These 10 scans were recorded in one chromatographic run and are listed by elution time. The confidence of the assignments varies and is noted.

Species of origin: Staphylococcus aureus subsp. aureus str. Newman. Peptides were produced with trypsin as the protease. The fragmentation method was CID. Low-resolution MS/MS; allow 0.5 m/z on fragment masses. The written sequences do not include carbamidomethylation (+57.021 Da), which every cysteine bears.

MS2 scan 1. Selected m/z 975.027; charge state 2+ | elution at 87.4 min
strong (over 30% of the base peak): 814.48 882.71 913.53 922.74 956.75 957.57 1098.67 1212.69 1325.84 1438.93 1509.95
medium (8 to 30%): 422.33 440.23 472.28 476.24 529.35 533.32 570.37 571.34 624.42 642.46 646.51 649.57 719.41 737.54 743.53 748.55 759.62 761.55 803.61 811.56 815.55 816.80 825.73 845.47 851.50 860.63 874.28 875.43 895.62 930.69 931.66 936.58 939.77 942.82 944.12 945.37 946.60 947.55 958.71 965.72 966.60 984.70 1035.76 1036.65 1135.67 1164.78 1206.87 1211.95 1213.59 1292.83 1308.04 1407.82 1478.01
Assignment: K[Label:13C(6)15N(2)]STDALLNNAVATAVETGR[Label:13C(6)15N(4)] - 0.99
Peaks accounted for: 472.28 y4 | 571.34 y5 +V | 642.46 y6 +A | 743.53 y7 +T | 814.48 y8 +A | 913.53 y9 +V | 984.70 y10 +A | 1098.67 y11 +N | 1212.69 y12 +N | 1325.84 y13 +L | 1438.93 y14 +L | 1509.95 y15 +A | 440.23 b4 | 624.42 b6 +AL | 737.54 b7 +L | 851.50 b8 +N | 1135.67 b11 +NAV | 1206.87 b12 +A | 1478.01 b15 +TAV | 895.62 y9-H2O | 422.33 b4-H2O | 815.55 y8 iso1 | 1213.59 y12 iso1

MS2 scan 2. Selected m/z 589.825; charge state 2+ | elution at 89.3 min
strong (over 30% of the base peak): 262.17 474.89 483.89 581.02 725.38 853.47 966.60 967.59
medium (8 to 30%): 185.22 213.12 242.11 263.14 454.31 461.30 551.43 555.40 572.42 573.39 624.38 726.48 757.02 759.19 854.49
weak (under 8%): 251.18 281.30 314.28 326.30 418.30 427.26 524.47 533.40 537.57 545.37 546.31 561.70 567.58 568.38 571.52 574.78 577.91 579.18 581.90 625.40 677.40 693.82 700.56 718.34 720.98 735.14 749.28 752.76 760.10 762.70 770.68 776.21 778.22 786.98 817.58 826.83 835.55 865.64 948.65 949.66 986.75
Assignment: LVIQTYFER[Label:13C(6)15N(4)] - 0.99
Peaks accounted for: 314.28 y2 +ER[Label:13C(6)15N(4)] | 461.30 y3 +F | 624.38 y4 +Y | 725.38 y5 +T | 853.47 y6 +Q | 427.26 y6++ | 966.60 y7 +I | 483.89 y7++ | 533.40 y8++ +V | 213.12 b2 +LV | 326.30 b3 +I | 454.31 b4 +Q | 555.40 b5 +T | 865.64 b7 +YF | 835.55 y6-H2O | 474.89 y7-H2O++ | 185.22 y1 or a2 | 581.02 prec-H2O++ | 625.40 y4 iso1 | 726.48 y5 iso1 | 854.49 y6 iso1 | 967.59 y7 iso1

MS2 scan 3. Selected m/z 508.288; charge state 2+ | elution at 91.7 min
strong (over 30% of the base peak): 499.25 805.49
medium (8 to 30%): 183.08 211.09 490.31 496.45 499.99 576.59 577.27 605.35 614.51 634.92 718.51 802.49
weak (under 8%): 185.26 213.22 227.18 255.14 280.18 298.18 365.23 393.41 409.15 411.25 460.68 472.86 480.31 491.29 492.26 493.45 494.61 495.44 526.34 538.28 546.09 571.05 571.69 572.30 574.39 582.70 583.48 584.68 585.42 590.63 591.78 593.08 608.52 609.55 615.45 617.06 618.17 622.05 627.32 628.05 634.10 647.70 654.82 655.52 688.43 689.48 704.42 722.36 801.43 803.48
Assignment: [Delta:H(2)C(2)]-ALSIDTIEK - 0.70 / something unlisted - 0.30
Peaks accounted for: 490.31 y4 | 605.35 y5 +D | 718.51 y6 +I | 805.49 y7 +S | 211.09 b2 +[Delta:H(2)C(2)]-AL | 298.18 b3 +S | 411.25 b4 +I | 526.34 b5 +D | 627.32 b6 +T | 280.18 b3-H2O | 183.08 a2 | 499.25 prec-H2O++ | 491.29 y4 iso1

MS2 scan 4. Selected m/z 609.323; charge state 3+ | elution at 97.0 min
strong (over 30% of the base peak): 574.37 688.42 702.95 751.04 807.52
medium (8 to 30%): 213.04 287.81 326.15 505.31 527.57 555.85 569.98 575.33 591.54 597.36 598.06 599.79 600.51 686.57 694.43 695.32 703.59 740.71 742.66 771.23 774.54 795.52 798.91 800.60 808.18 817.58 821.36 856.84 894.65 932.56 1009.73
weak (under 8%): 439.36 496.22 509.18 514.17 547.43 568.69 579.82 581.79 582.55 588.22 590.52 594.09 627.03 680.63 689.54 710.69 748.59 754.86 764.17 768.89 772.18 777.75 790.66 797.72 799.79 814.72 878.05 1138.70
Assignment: [Delta:H(2)C(2)]-ADILKLDVDENPSTAAK - 0.75 / something unlisted - 0.25
Peaks accounted for: 574.37 y6 | 287.81 y6++ | 688.42 y7 +N | 817.58 y8 +E | 932.56 y9 +D | 694.43 y13++ | 751.04 y14++ +L | 807.52 y15++ +I | 213.04 b2 +[Delta:H(2)C(2)]-AD | 326.15 b3 +I | 439.36 b4 +L | 680.63 b6 +KL | 795.52 b7 +D | 894.65 b8 +V | 1009.73 b9 +D | 505.31 b9++ | 1138.70 b10 +E | 569.98 b10++ | 627.03 b11++ +N | 575.33 y6 iso1 | 689.54 y7 iso1

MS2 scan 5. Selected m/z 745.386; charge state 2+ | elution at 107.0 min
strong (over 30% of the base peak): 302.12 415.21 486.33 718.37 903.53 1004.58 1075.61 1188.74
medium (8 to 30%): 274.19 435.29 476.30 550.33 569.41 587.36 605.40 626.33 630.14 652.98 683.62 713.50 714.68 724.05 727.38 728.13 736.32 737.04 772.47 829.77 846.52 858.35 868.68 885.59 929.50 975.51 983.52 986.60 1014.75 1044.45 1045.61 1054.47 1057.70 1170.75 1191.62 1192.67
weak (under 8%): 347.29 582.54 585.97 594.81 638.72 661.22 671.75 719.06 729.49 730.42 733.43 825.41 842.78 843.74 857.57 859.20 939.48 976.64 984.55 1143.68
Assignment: [Delta:H(2)C(2)]-FQLATGQLEETAR - 0.85 / something unlisted - 0.15
Peaks accounted for: 347.29 y3 +TAR | 476.30 y4 +E | 605.40 y5 +E | 718.37 y6 +L | 846.52 y7 +Q | 903.53 y8 +G | 1004.58 y9 +T | 1075.61 y10 +A | 1188.74 y11 +L | 594.81 y11++ | 302.12 b2 +[Delta:H(2)C(2)]-FQ | 415.21 b3 +L | 486.33 b4 +A | 587.36 b5 +T | 772.47 b7 +GQ | 885.59 b8 +L | 1143.68 b10 +EE | 585.97 y11-H2O++ | 569.41 b5-H2O | 626.33 b6-H2O | 274.19 a2 | 857.57 a8 | 986.60 y9-H2O or a9 | 736.32 prec-H2O++

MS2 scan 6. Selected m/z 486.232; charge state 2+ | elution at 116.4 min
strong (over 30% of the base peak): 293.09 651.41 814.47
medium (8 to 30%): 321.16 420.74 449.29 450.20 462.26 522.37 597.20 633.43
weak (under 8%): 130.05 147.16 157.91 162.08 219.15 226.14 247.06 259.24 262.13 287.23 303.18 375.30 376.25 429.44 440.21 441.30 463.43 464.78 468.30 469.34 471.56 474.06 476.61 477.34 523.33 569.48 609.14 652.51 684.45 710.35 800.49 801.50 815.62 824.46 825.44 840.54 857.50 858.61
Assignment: [Delta:H(2)C(2)]-MYEFLDK - 0.80 / something unlisted - 0.20
Peaks accounted for: 262.13 y2 +DK | 375.30 y3 +L | 522.37 y4 +F | 651.41 y5 +E | 814.47 y6 +Y | 321.16 b2 +[Delta:H(2)C(2)]-MY | 450.20 b3 +E | 597.20 b4 +F | 825.44 b6 +LD | 633.43 y5-H2O | 293.09 a2 | 477.34 prec-H2O++ | 523.33 y4 iso1 | 652.51 y5 iso1 | 815.62 y6 iso1

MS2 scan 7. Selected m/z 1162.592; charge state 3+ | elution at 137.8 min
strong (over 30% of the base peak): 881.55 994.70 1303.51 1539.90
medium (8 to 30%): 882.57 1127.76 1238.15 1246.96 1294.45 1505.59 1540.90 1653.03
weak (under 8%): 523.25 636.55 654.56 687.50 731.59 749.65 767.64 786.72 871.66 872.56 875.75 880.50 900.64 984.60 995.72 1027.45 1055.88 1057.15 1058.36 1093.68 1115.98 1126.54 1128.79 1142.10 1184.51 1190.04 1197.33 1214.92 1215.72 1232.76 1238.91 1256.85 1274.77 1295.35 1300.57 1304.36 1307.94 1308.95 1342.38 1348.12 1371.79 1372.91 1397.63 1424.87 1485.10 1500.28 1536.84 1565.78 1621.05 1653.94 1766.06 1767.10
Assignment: K[Label:13C(6)15N(2)]LNIPIVGIVDTNCDPDEIDYVIPANDDAIR[Label:13C(6)15N(4)] - 0.90
Peaks accounted for: 881.55 y8 | 994.70 y9 +I | 1093.68 y10 +V | 1371.79 y12 +DY | 1505.59 y27++ | 687.50 b6 | 786.72 b7 +V | 1055.88 b10 +GIV | 636.55 b12++ +DT | 1058.36 b19++ | 1197.33 b21++ +DY | 1246.96 b22++ +V | 1303.51 b23++ +I | 1294.45 b23-H2O++ | 882.57 y8 iso1 | 995.72 y9 iso1 | 1372.91 y12 iso1

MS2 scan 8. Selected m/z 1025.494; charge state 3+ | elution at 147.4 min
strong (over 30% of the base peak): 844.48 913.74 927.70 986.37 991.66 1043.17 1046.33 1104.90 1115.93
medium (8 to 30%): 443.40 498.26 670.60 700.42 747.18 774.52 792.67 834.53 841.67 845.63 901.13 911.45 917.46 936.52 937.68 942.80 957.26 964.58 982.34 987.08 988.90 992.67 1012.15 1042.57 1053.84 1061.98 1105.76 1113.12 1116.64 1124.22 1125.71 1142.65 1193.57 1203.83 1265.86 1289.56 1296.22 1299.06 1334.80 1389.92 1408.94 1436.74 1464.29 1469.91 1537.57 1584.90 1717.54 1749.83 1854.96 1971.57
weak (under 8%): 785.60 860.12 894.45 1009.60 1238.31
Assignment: [Delta:H(2)C(2)]-IEESDMYLHPDLDTWVIFPWTAGQGK - 0.75 / something unlisted - 0.25
Peaks accounted for: 844.48 y8 | 991.66 y9 +F | 1104.90 y10 +I | 1203.83 y11 +V | 1389.92 y12 +W | 860.12 y15++ +LDT | 917.46 y16++ +D | 1238.31 y21++ | 894.45 b7 | 1469.91 b12 | 1584.90 b13 +D | 986.37 b16++ +TWV | 1042.57 b17++ +I | 1115.93 b18++ +F | 443.40 y5-NH3 | 957.26 y17-H2O++ | 834.53 b14-H2O++ | 927.70 b15-H2O++ | 1334.80 b22-H2O++ | 936.52 b15++ or y24+++ | 845.63 y8 iso1 | 992.67 y9 iso1 | 1105.76 y10 iso1

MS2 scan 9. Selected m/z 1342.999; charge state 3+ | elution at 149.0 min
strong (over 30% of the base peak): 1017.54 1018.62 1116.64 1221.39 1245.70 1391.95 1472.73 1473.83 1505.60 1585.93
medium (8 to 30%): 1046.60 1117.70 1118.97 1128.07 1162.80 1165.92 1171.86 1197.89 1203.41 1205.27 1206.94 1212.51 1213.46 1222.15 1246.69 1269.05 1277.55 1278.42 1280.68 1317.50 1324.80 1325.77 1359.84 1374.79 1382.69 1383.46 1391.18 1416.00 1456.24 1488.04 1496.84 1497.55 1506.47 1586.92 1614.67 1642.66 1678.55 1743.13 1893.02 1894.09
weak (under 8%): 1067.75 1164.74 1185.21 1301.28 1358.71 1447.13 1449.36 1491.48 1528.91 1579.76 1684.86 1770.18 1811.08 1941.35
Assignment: TIEQAEALNNIMSELDRN[Deamidated]IDAVINIEVPEEELMNR - 0.30 / TIEQAEALN[Deamidated]NIMSELDRNIDAVINIEVPEEELMNR - 0.15 / TIEQAEALNNIMSELDRNIDAVINIEVPEEELMNR at M+1 - 0.15 / TIEQAEALNNIMSELDRNIDAVIN[Deamidated]IEVPEEELMNR - 0.10 / something unlisted - 0.30
Peaks accounted for (top candidate): 1017.54 y8 | 1116.64 y9 +V | 1245.70 y10 +E | 1358.71 y11 +I | 1472.73 y12 +N | 1585.93 y13 +I | 1684.86 y14 +V | 1416.00 y24++ | 1678.55 y29++ | 1743.13 y30++ +E | 1221.39 b22++ | 1278.42 b23++ +I | 1391.95 b25++ +NI | 1456.24 b26++ +E | 1505.60 b27++ +V | 1496.84 b27-H2O++ | 1018.62 y8 iso1 | 1117.70 y9 iso1 | 1246.69 y10 iso1 | 1473.83 y12 iso1 | 1586.92 y13 iso1

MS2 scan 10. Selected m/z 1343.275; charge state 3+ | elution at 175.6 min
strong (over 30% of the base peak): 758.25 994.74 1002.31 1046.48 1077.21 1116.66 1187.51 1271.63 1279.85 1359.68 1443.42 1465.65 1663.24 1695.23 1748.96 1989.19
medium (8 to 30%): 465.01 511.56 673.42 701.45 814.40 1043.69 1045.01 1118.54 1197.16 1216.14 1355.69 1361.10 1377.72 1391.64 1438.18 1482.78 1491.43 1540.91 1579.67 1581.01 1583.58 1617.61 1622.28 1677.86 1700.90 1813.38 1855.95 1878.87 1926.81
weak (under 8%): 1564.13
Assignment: DRGDQEVFVAELQEMQETQVDNDAYDDNEIEIIR at M+1 - 0.80 / something unlisted - 0.20
Peaks accounted for: 1116.66 y9 | 1279.85 y10 +Y | 1465.65 y12 +DA | 1579.67 y13 +N | 1491.43 y25++ | 1540.91 y26++ +V | 701.45 b6 | 1046.48 b9 +VFV | 1359.68 b12 +AEL | 1926.81 b33++ | 1677.86 y14-NH3 | 1197.16 y20-H2O++ | 673.42 a6